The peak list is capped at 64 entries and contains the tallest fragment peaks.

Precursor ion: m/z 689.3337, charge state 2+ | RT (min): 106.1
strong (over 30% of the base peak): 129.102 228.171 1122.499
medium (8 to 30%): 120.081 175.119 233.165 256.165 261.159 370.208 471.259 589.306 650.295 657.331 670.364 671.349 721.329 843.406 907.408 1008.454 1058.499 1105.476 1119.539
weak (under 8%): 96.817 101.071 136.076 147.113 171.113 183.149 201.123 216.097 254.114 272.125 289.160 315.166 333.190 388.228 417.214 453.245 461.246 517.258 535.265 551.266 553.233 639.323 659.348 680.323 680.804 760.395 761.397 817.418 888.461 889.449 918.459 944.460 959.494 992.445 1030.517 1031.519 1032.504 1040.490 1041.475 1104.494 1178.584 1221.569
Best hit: (cam)-VVNTWADM(ox)VNR, 80%
Neutral mass: 1376.653 Da
Peaks accounted for:
129.102	a1
175.119	y1
216.097	NT internal
228.171	a2
256.165	b2
289.160	y2
315.166	VNT internal
370.208	b3
388.228	y3
453.245	b4-H2O
471.259	b4
517.258	y4-H2O
535.265	y4
553.233	y9-NH3++
639.323	b5-H2O
650.295	y5
657.331	b5
680.323	precursor-H2O++
721.329	y6
843.406	b7
907.408	y7
944.460	y8-CH4SO
1008.454	y8
1058.499	y9-CH4SO
1104.494	y9-H2O
1105.476	y9-NH3
1122.499	y9
1221.569	y10

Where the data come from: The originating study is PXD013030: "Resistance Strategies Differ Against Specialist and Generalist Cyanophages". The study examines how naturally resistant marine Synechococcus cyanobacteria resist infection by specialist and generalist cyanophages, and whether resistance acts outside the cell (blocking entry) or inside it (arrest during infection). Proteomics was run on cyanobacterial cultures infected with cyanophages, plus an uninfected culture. Peptides were produced with trypsin as the protease. Spectra were acquired by HCD fragmentation; the instrument was Q Exactive.